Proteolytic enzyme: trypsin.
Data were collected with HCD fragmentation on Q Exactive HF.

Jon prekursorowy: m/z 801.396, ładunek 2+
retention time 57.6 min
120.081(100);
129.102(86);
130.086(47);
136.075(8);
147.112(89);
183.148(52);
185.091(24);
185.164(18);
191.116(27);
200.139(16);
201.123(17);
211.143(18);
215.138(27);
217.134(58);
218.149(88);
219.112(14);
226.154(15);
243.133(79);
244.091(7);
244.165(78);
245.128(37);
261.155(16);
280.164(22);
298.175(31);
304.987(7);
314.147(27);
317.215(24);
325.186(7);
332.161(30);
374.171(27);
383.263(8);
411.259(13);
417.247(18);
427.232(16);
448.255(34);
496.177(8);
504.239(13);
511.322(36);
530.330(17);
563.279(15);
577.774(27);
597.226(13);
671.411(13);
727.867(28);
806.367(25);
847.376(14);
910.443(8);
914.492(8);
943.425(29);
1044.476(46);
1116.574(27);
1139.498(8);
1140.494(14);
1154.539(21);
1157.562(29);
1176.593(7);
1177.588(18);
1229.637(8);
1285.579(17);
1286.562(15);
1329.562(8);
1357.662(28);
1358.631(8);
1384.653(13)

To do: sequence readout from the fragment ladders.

The uncharged mass of the precursor at m/z 801.396 (2+) is 1600.777 Da.

Reading the y ions from the C-terminus, with water plus a proton (19.018) as the start:
y1 147.112: +128.094 = K
y2 218.149: +71.037 = A
y3 317.215: +99.066 = V
y4 448.255: +131.040 = M
y5 563.279: +115.024 = a gap consistent with D
y7 806.367: +243.088 = tentatively D + Q, or E + N, or G + W, order unknown
y8 943.425: +137.058 = H
y9 1044.476: +101.051 = T
y10 1157.562: +113.086 = L/I
y12 1357.662: +200.100 = tentatively L/I + S, or T + V, order unknown
From the end of the y ladder to the whole peptide (MH+): 244.12 = tentatively F + P, or L/I + M, order unknown

Stepping through the b ions from the N-terminus, beginning from a proton (1.007):
b2 245.128: +244.121 = tentatively F + P, or L/I + M, order unknown
b3 332.161: +87.033 = S
b(n) 1154.539: +822.378 = an unresolved gap
b(n) 1285.579: +131.040 = M
b(n) 1384.653: +99.074 = V
From the last b ion to the whole peptide (MH+, less water): 199.12 = tentatively A + K, order unknown

Across the two ladders, b 332.161 to the complement of y 1157.562: 113.07 = L/I

Result: {244.121}SLLTH{243.088}{115.024}MVAK, incomplete where a mass is shown. L stands for leucine or isoleucine, which have the same mass.

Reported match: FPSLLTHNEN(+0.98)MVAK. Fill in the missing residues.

Gap 244.121 -> FP (244.121)
Gap 243.088 -> NE (243.086)
Gap 115.024 -> N(+0.98) (115.027)
Calculated mass 1600.792 Da; observed 1600.777 Da.

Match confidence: fairly confident, 95%
Identified fragments:
120.08	F immonium
129.10	y1-H2O
130.09	y1-NH3
147.11	y1
185.09	internal-PS
200.14	y2-H2O
201.12	y2-NH3
215.14	internal-LT
217.13	a2
218.15	y2
244.09	internal-NE
245.13	b2
280.16	internal-PSL-H2O
298.18	internal-PSL
314.15	b3-H2O
317.22	y3
332.16	b3
411.26	internal-PSLL
427.23	b4-H2O
448.26	y4
496.18	internal-HNEN(+0.98)
563.28	y5
577.77	b10++
727.87	y13++
806.37	y7
943.43	y8
1044.48	y9
1154.54	b10
1157.56	y10
1285.58	b11
1357.66	y12
1384.65	b12